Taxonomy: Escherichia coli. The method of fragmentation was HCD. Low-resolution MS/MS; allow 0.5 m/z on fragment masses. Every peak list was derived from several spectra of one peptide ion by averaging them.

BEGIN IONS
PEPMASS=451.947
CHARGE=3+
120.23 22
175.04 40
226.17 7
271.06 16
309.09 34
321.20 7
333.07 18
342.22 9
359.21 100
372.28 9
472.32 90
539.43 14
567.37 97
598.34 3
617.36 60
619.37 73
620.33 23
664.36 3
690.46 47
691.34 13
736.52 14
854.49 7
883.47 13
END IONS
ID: KPLEVPAFLAIR
Posterior probability: 0.99
Elemental formula: C65H108N16O15
Calculated mass: 1352.8180 Da
Bonds covered: 7 of 11
Fragment matches:
120.23 → imm F
175.04 → y1
226.17 → b2
321.20 → b3-H2O
333.07 → b6²⁺
342.22 → y3-NH3
359.21 → y3
472.32 → y4
539.43 → a5
567.37 → b5
619.37 → y5
620.33 → y5 iso1
664.36 → b6
690.46 → y6
691.34 → y6 iso1
854.49 → a8